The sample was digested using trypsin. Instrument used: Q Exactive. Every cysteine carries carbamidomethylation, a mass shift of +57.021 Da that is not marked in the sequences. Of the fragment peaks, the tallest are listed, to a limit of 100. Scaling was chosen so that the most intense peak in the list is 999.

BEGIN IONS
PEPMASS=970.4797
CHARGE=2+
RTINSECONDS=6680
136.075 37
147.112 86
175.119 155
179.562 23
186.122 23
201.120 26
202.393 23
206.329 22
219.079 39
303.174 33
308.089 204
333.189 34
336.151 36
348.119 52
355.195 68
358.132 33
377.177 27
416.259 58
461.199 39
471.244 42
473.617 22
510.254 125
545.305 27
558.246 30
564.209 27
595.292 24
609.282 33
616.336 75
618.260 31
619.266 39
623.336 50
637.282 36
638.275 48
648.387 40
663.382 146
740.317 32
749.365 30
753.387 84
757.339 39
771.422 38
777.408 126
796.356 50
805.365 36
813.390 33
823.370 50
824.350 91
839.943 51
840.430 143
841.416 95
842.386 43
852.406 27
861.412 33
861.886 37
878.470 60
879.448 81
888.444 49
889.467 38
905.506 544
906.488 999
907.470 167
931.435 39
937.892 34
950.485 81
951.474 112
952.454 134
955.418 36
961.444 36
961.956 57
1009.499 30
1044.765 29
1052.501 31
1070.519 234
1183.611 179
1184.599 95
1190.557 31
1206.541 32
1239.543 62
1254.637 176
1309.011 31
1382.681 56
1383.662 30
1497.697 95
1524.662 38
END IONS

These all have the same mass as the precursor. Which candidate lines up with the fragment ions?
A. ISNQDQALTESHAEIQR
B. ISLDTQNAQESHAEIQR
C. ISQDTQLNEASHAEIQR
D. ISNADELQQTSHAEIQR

It's A: ISNQDQALTESHAEIQR.

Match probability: 99%
Marked peaks: 175.119 -> y1 | 303.174 -> y2 | 416.259 -> y3 | 545.305 -> y4 | 616.336 -> y5 | 753.387 -> y6 | 840.430 -> y7 | 1070.519 -> y9 | 1183.611 -> y10 | 1254.637 -> y11 | 1382.681 -> y12 | 1497.697 -> y13 | 749.365 -> y13++ | 813.390 -> y14++ | 201.120 -> b2 | 558.246 -> b5 | 757.339 -> b7 | 1524.662 -> b14 | 951.474 -> y8-H2O | 952.454 -> y8-NH3 | 1052.501 -> y9-H2O | 861.412 -> y15-H2O++ | 861.886 -> y15-NH3++ | 740.317 -> b7-NH3 | 852.406 -> b8-H2O | 961.956 -> parent-NH3++ | 358.132 -> int(NQD)